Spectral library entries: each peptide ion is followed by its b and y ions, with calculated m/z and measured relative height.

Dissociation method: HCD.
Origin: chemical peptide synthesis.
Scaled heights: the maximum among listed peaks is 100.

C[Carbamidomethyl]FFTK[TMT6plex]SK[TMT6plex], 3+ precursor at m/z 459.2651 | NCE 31
MZ = 308.106 RelativeIntensity = 10 ann = b2;
MZ = 376.276 RelativeIntensity = 12 ann = y1;
MZ = 410.786 RelativeIntensity = 17 ann = y3++;
MZ = 455.175 RelativeIntensity = 3 ann = b3;
MZ = 461.310 RelativeIntensity = 48 ann = y4++;
MZ = 463.308 RelativeIntensity = 17 ann = y2;
MZ = 534.845 RelativeIntensity = 100 ann = y5++;
MZ = 608.379 RelativeIntensity = 19 ann = y6++

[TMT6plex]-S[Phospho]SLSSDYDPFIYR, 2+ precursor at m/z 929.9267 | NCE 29
MZ = 175.119 RelativeIntensity = 5 ann = y1;
MZ = 338.182 RelativeIntensity = 2 ann = y2;
MZ = 397.169 RelativeIntensity = 7 ann = b1;
MZ = 597.285 RelativeIntensity = 3 ann = b3;
MZ = 695.388 RelativeIntensity = 100 ann = y5;
MZ = 810.414 RelativeIntensity = 1 ann = y6;
MZ = 886.376 RelativeIntensity = 8 ann = b6;
MZ = 973.478 RelativeIntensity = 8 ann = y7;
MZ = 1049.439 RelativeIntensity = 2 ann = b7;
MZ = 1088.505 RelativeIntensity = 1 ann = y8;
MZ = 1164.466 RelativeIntensity = 26 ann = b8;
MZ = 1175.537 RelativeIntensity = 2 ann = y9;
MZ = 1262.569 RelativeIntensity = 4 ann = y10;
MZ = 1375.653 RelativeIntensity = 2 ann = y11;
MZ = 1462.685 RelativeIntensity = 2 ann = y12

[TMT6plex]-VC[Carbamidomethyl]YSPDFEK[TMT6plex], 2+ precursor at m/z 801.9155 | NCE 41
MZ = 329.239 RelativeIntensity = 90 ann = b1;
MZ = 376.276 RelativeIntensity = 72 ann = y1;
MZ = 489.269 RelativeIntensity = 100 ann = b2;
MZ = 505.318 RelativeIntensity = 26 ann = y2;
MZ = 652.387 RelativeIntensity = 56 ann = y3;
MZ = 739.365 RelativeIntensity = 40 ann = b4;
MZ = 767.414 RelativeIntensity = 10 ann = y4;
MZ = 864.466 RelativeIntensity = 51 ann = y5;
MZ = 951.444 RelativeIntensity = 44 ann = b6;
MZ = 1098.513 RelativeIntensity = 4 ann = b7;
MZ = 1114.562 RelativeIntensity = 6 ann = y7;
MZ = 1227.555 RelativeIntensity = 4 ann = b8;
MZ = 1274.592 RelativeIntensity = 7 ann = y8

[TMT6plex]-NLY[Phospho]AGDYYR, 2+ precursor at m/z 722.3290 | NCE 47
MZ = 175.119 RelativeIntensity = 100 ann = y1;
MZ = 338.182 RelativeIntensity = 16 ann = y2;
MZ = 344.213 RelativeIntensity = 82 ann = b1;
MZ = 457.297 RelativeIntensity = 60 ann = b2;
MZ = 501.246 RelativeIntensity = 75 ann = y3;
MZ = 700.327 RelativeIntensity = 23 ann = b3;
MZ = 744.331 RelativeIntensity = 10 ann = y6;
MZ = 771.364 RelativeIntensity = 5 ann = b4;
MZ = 828.385 RelativeIntensity = 7 ann = b5;
MZ = 943.412 RelativeIntensity = 20 ann = b6

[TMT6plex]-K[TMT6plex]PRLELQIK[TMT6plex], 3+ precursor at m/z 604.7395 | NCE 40
MZ = 294.218 RelativeIntensity = 19 ann = b1++;
MZ = 309.213 RelativeIntensity = 1 ann = y3++;
MZ = 376.276 RelativeIntensity = 100 ann = y1;
MZ = 420.795 RelativeIntensity = 18 ann = b3++;
MZ = 477.337 RelativeIntensity = 3 ann = b4++;
MZ = 489.360 RelativeIntensity = 68 ann = y2;
MZ = 541.858 RelativeIntensity = 34 ann = b5++;
MZ = 587.428 RelativeIntensity = 56 ann = b1;
MZ = 598.400 RelativeIntensity = 18 ann = b6++;
MZ = 613.395 RelativeIntensity = 31 ann = y8++;
MZ = 617.418 RelativeIntensity = 21 ann = y3;
MZ = 662.429 RelativeIntensity = 51 ann = b7++;
MZ = 718.971 RelativeIntensity = 12 ann = b8++;
MZ = 730.502 RelativeIntensity = 27 ann = y4;
MZ = 859.545 RelativeIntensity = 13 ann = y5;
MZ = 972.629 RelativeIntensity = 13 ann = y6;
MZ = 1082.709 RelativeIntensity = 8 ann = b5;
MZ = 1195.793 RelativeIntensity = 5 ann = b6;
MZ = 1225.783 RelativeIntensity = 9 ann = y8;
MZ = 1323.851 RelativeIntensity = 8 ann = b7

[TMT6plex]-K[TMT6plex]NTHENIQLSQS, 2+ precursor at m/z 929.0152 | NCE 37
MZ = 234.108 RelativeIntensity = 1 ann = y2;
MZ = 321.140 RelativeIntensity = 1 ann = y3;
MZ = 587.428 RelativeIntensity = 4 ann = b1;
MZ = 591.835 RelativeIntensity = 100 ann = b6++;
MZ = 648.377 RelativeIntensity = 41 ann = b7++;
MZ = 701.471 RelativeIntensity = 4 ann = b2;
MZ = 712.407 RelativeIntensity = 70 ann = b8++;
MZ = 768.949 RelativeIntensity = 11 ann = b9++;
MZ = 802.519 RelativeIntensity = 5 ann = b3;
MZ = 812.465 RelativeIntensity = 4 ann = b10++;
MZ = 939.578 RelativeIntensity = 5 ann = b4;
MZ = 1068.620 RelativeIntensity = 5 ann = b5;
MZ = 1182.663 RelativeIntensity = 8 ann = b6;
MZ = 1295.747 RelativeIntensity = 2 ann = b7;
MZ = 1423.806 RelativeIntensity = 2 ann = b8

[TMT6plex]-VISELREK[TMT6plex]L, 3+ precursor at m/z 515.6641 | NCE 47
MZ = 132.102 RelativeIntensity = 8 ann = y1;
MZ = 329.239 RelativeIntensity = 100 ann = b1;
MZ = 387.755 RelativeIntensity = 25 ann = y4++;
MZ = 442.323 RelativeIntensity = 61 ann = b2;
MZ = 444.297 RelativeIntensity = 43 ann = y5++;
MZ = 489.360 RelativeIntensity = 33 ann = y2;
MZ = 529.355 RelativeIntensity = 53 ann = b3;
MZ = 552.335 RelativeIntensity = 14 ann = y7++;
MZ = 608.877 RelativeIntensity = 6 ann = y8++;
MZ = 618.402 RelativeIntensity = 35 ann = y3;
MZ = 658.397 RelativeIntensity = 74 ann = b4;
MZ = 771.481 RelativeIntensity = 10 ann = b5;
MZ = 1103.662 RelativeIntensity = 9 ann = y7;
MZ = 1216.746 RelativeIntensity = 8 ann = y8

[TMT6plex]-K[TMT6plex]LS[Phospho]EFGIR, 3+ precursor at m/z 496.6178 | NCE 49
MZ = 175.119 RelativeIntensity = 100 ann = y1;
MZ = 288.203 RelativeIntensity = 8 ann = y2;
MZ = 294.218 RelativeIntensity = 22 ann = b1++;
MZ = 345.224 RelativeIntensity = 14 ann = y3;
MZ = 350.760 RelativeIntensity = 9 ann = b2++;
MZ = 492.293 RelativeIntensity = 40 ann = y4;
MZ = 587.428 RelativeIntensity = 6 ann = b1;
MZ = 621.336 RelativeIntensity = 6 ann = y5

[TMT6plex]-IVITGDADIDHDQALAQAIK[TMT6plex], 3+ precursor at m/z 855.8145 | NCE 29
MZ = 343.254 RelativeIntensity = 40 ann = b1;
MZ = 376.276 RelativeIntensity = 84 ann = y1;
MZ = 442.323 RelativeIntensity = 34 ann = b2;
MZ = 489.360 RelativeIntensity = 45 ann = y2;
MZ = 555.407 RelativeIntensity = 30 ann = b3;
MZ = 560.397 RelativeIntensity = 61 ann = y3;
MZ = 656.454 RelativeIntensity = 15 ann = b4;
MZ = 662.383 RelativeIntensity = 19 ann = y10++;
MZ = 688.456 RelativeIntensity = 59 ann = y4;
MZ = 690.372 RelativeIntensity = 17 ann = b11++;
MZ = 713.476 RelativeIntensity = 5 ann = b5;
MZ = 719.896 RelativeIntensity = 5 ann = y11++;
MZ = 747.885 RelativeIntensity = 71 ann = b12++;
MZ = 759.493 RelativeIntensity = 100 ann = y5;
MZ = 776.438 RelativeIntensity = 7 ann = y12++;
MZ = 811.915 RelativeIntensity = 65 ann = b13++;
MZ = 828.503 RelativeIntensity = 36 ann = b6;
MZ = 833.952 RelativeIntensity = 10 ann = y13++;
MZ = 847.433 RelativeIntensity = 80 ann = b14++;
MZ = 869.470 RelativeIntensity = 7 ann = y14++;
MZ = 872.577 RelativeIntensity = 56 ann = y6;
MZ = 899.540 RelativeIntensity = 9 ann = b7;
MZ = 903.975 RelativeIntensity = 36 ann = b15++;
MZ = 939.494 RelativeIntensity = 20 ann = b16++;
MZ = 943.614 RelativeIntensity = 42 ann = y7;
MZ = 955.495 RelativeIntensity = 2 ann = y16++;
MZ = 1003.523 RelativeIntensity = 12 ann = b17++;
MZ = 1006.018 RelativeIntensity = 4 ann = y17++;
MZ = 1014.567 RelativeIntensity = 58 ann = b8;
MZ = 1039.042 RelativeIntensity = 8 ann = b18++;
MZ = 1062.560 RelativeIntensity = 4 ann = y18++;
MZ = 1071.672 RelativeIntensity = 26 ann = y8;
MZ = 1095.584 RelativeIntensity = 4 ann = b19++;
MZ = 1112.095 RelativeIntensity = 4 ann = y19++;
MZ = 1127.651 RelativeIntensity = 17 ann = b9;
MZ = 1186.699 RelativeIntensity = 28 ann = y9;
MZ = 1242.678 RelativeIntensity = 51 ann = b10;
MZ = 1323.758 RelativeIntensity = 4 ann = y10;
MZ = 1379.737 RelativeIntensity = 3 ann = b11;
MZ = 1438.785 RelativeIntensity = 4 ann = y11;
MZ = 1494.764 RelativeIntensity = 2 ann = b12

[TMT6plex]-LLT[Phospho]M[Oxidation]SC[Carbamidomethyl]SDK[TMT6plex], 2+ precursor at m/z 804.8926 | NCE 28
MZ = 343.254 RelativeIntensity = 50 ann = b1;
MZ = 376.276 RelativeIntensity = 100 ann = y1;
MZ = 456.338 RelativeIntensity = 51 ann = b2;
MZ = 491.303 RelativeIntensity = 6 ann = y2;
MZ = 578.335 RelativeIntensity = 11 ann = y3;
MZ = 637.352 RelativeIntensity = 3 ann = b3;
MZ = 738.365 RelativeIntensity = 18 ann = y4;
MZ = 825.397 RelativeIntensity = 26 ann = y5;
MZ = 871.420 RelativeIntensity = 3 ann = b5;
MZ = 972.433 RelativeIntensity = 31 ann = y6;
MZ = 1233.509 RelativeIntensity = 13 ann = b8;
MZ = 1266.531 RelativeIntensity = 3 ann = y8

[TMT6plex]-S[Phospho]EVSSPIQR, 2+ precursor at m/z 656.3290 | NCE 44
MZ = 175.119 RelativeIntensity = 100 ann = y1;
MZ = 303.178 RelativeIntensity = 14 ann = y2;
MZ = 397.169 RelativeIntensity = 11 ann = b1;
MZ = 416.262 RelativeIntensity = 2 ann = y3;
MZ = 513.314 RelativeIntensity = 23 ann = y4;
MZ = 526.211 RelativeIntensity = 4 ann = b2;
MZ = 600.346 RelativeIntensity = 10 ann = y5;
MZ = 625.280 RelativeIntensity = 8 ann = b3;
MZ = 687.378 RelativeIntensity = 16 ann = y6;
MZ = 786.447 RelativeIntensity = 17 ann = y7;
MZ = 799.344 RelativeIntensity = 1 ann = b5;
MZ = 915.489 RelativeIntensity = 6 ann = y8

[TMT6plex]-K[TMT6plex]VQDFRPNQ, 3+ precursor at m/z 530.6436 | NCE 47
MZ = 147.076 RelativeIntensity = 8 ann = y1;
MZ = 261.119 RelativeIntensity = 12 ann = y2;
MZ = 294.218 RelativeIntensity = 20 ann = b1++;
MZ = 343.752 RelativeIntensity = 13 ann = b2++;
MZ = 358.172 RelativeIntensity = 27 ann = y3;
MZ = 407.781 RelativeIntensity = 16 ann = b3++;
MZ = 465.295 RelativeIntensity = 100 ann = b4++;
MZ = 514.273 RelativeIntensity = 2 ann = y4;
MZ = 538.829 RelativeIntensity = 13 ann = b5++;
MZ = 587.428 RelativeIntensity = 4 ann = b1;
MZ = 661.342 RelativeIntensity = 51 ann = y5;
MZ = 686.497 RelativeIntensity = 1 ann = b2;
MZ = 776.369 RelativeIntensity = 3 ann = y6;
MZ = 904.427 RelativeIntensity = 3 ann = y7;
MZ = 929.582 RelativeIntensity = 2 ann = b4;
MZ = 1003.496 RelativeIntensity = 3 ann = y8;
MZ = 1076.651 RelativeIntensity = 2 ann = b5

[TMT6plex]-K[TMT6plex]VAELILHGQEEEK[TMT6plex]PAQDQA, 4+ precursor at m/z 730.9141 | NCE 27
MZ = 218.114 RelativeIntensity = 3 ann = y2;
MZ = 333.140 RelativeIntensity = 2 ann = y3;
MZ = 454.967 RelativeIntensity = 2 ann = b8+++;
MZ = 461.199 RelativeIntensity = 2 ann = y4;
MZ = 473.974 RelativeIntensity = 2 ann = b9+++;
MZ = 493.777 RelativeIntensity = 1 ann = y7++;
MZ = 500.334 RelativeIntensity = 3 ann = b5++;
MZ = 516.661 RelativeIntensity = 12 ann = b10+++;
MZ = 532.236 RelativeIntensity = 2 ann = y5;
MZ = 556.876 RelativeIntensity = 8 ann = b6++;
MZ = 559.675 RelativeIntensity = 10 ann = b11+++;
MZ = 602.689 RelativeIntensity = 11 ann = b12+++;
MZ = 613.418 RelativeIntensity = 14 ann = b7++;
MZ = 629.289 RelativeIntensity = 36 ann = y6;
MZ = 645.703 RelativeIntensity = 10 ann = b13+++;
MZ = 681.947 RelativeIntensity = 11 ann = b8++;
MZ = 710.458 RelativeIntensity = 2 ann = b9++;
MZ = 764.789 RelativeIntensity = 100 ann = b14+++;
MZ = 779.881 RelativeIntensity = 2 ann = y12++;
MZ = 820.819 RelativeIntensity = 8 ann = b16+++;
MZ = 839.009 RelativeIntensity = 2 ann = b11++;
MZ = 863.505 RelativeIntensity = 9 ann = b17+++;
MZ = 901.848 RelativeIntensity = 9 ann = b18+++;
MZ = 903.530 RelativeIntensity = 4 ann = b12++;
MZ = 968.051 RelativeIntensity = 2 ann = b13++;
MZ = 986.547 RelativeIntensity = 4 ann = y7;
MZ = 1244.632 RelativeIntensity = 2 ann = y9;
MZ = 1373.675 RelativeIntensity = 2 ann = y10